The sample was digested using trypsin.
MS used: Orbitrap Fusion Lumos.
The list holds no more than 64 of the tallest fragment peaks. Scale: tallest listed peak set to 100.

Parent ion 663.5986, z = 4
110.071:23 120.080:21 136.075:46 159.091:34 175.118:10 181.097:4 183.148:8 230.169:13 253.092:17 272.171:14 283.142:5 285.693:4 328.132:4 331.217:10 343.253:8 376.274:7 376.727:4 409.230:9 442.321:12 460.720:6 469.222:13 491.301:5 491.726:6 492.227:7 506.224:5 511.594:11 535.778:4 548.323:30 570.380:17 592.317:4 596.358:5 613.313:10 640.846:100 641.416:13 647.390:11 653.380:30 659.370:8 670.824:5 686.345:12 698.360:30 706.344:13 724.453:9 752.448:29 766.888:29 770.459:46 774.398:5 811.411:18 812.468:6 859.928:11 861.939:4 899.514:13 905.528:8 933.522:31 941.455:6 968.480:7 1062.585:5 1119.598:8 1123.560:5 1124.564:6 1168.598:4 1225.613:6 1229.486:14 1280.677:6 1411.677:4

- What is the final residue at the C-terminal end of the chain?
  R = arginine.

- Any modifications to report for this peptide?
  Yes. The peptide carries the following: a TMT 6/10/11-plex tag on the N-terminus and a TMT 6/10/11-plex tag on K12.

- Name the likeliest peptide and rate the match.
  {"[TMT6plex]-LVQAEYWHDPIK[TMT6plex]EDMYR": "very high, 99%"}

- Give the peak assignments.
  640.846 -> y8++ | 770.459 -> b5 | 136.075 -> immonium Y | 159.091 -> immonium W | 933.522 -> b6 | 698.360 -> y9++ | 752.448 -> b5-H2O | 766.888 -> y10++ | 110.071 -> immonium H | 570.380 -> b3 | 253.092 -> HD internal | 469.222 -> y3 | 641.416 -> b4 | 230.169 -> cleaved tag | 686.345 -> b9++ | 442.321 -> b2 | 859.928 -> y11++ | 511.594 -> y10+++ | 175.118 -> y1 | 1119.598 -> b7 | 905.528 -> a6 | 343.253 -> b1 | 812.468 -> PIK[TMT6plex]ED internal | 1280.677 -> y8 | 941.455 -> y12++ | 535.778 -> y6++ | 592.317 -> y7++

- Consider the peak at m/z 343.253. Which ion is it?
  It is b1 at m/z 343.253: the first residue (L), charge 1+.